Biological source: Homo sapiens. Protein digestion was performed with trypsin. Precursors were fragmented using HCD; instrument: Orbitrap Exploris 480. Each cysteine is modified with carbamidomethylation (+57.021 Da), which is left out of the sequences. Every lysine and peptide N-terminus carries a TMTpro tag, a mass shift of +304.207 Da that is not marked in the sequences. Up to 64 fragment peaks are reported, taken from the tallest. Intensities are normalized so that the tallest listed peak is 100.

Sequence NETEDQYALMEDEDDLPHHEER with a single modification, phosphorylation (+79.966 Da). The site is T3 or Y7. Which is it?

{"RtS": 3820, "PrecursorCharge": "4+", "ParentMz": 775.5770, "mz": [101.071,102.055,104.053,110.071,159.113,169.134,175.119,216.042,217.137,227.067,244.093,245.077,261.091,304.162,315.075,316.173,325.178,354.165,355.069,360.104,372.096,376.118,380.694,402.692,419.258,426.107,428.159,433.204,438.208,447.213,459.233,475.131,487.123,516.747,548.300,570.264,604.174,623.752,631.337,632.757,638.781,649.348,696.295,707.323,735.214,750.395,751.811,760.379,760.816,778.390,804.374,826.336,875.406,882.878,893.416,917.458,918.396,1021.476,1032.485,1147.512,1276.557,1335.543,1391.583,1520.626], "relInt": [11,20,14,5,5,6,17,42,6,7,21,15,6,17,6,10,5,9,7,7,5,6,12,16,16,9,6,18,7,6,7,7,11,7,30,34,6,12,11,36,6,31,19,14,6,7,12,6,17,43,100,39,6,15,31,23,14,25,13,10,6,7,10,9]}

The answer is Y7, corresponding to NETEDQY[Phospho]ALMEDEDDLPHHEER. Supporting ion data: b3 at 649.348, b4 at 778.390 and b5 at 893.416. Fit: Y7, not T3.

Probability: 0.99
Ion assignments: y6 (804.374); b4 (778.390); Y(ph) immonium (216.042); y13++ (826.336); y4 (570.264); b5 (893.416); b3 (649.348); b2 (548.300); b6 (1021.476); y7 (917.458); internal-DQ (244.093); E immonium (102.055); y11++ (696.295); y3 (433.204); y1 (175.119); y12++ (760.816); y2 (304.162); b1 (419.258); y6++ (402.692); y14++ (882.878); internal-ED (245.077); y15++ (918.396); M immonium (104.053); y5 (707.323); y8 (1032.485); y12-H2O++ (751.811); b3-H2O (631.337); Q immonium (101.071); internal-DQY[Phospho] (487.123); y9 (1147.512); y11 (1391.583); y5++ (354.165); y12 (1520.626); a4 (750.395); internal-DEDD (475.131); internal-ED-H2O (227.067); y8++ (516.747); internal-DED (360.104); b8 (1335.543); y7++ (459.233); b4-H2O (760.379); y10++ (638.781); internal-Y[Phospho]A (315.075); internal-Y[Phospho]AL (428.159); internal-ME (261.091); b5-H2O (875.406); internal-MED (376.118); y10 (1276.557); internal-QY[Phospho] (372.096); H immonium (110.071)